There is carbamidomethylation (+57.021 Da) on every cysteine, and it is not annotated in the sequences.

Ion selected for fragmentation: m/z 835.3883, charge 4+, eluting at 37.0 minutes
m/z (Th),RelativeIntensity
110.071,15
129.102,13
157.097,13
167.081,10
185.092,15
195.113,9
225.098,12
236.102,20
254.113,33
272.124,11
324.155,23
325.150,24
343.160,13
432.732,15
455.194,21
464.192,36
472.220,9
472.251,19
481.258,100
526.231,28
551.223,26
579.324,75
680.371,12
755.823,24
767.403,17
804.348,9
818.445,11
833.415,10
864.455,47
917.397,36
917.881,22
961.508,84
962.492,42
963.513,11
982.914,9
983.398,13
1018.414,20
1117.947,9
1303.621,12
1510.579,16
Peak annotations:
| m/z | ion |
|---|---|
| 579.324 | y(5) |
| 680.371 | y(6) +T |
| 767.403 | y(7) +S |
| 864.455 | y(8) +P |
| 432.732 | y(8)^2 |
| 961.508 | y(9) +P |
| 481.258 | y(9)^2 |
| 464.192 | b(3) +YYH |
| 551.223 | b(4) +S |
| 755.823 | b(12)^2 |
| 804.348 | b(13)^2 +P |
| 917.397 | b(15)^2 +PE |
| 982.914 | b(16)^2 +M |
| 129.102 | y(1)-H2O |
| 472.251 | y(9)-H2O^2 |
| 157.097 | int SP-CO |
| 167.081 | int SP-H2O |
| 185.092 | int SP |
| 195.113 | int PP |
| 225.098 | int HS |
| 254.113 | int PSS-H2O |
| 272.124 | int PSS |
| 324.155 | int PPE |
| 343.160 | int APSS |
| 455.194 | int PPEM |
| 526.231 | int PPEMA |
| 110.071 | immonium H |
Best match: YYHSPTNTVHM[Oxidation]YPPEMAPSSAPPSTPPTHK
Certainty: probable
Elemental formula: C149H216N38O46S2
Precursor mass error: +2.1 ppm
Matched intensity: 77%
Bond coverage: 11 of 29
Protein's organism: Homo sapiens
Neutral mass: 3337.524 Da
Order taken from the database: Y1-H3, P5-Y12, P14-E15, A17-A21, P26-K30

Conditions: Species of origin: Homo sapiens. Protease: trypsin. Fragmentation: HCD.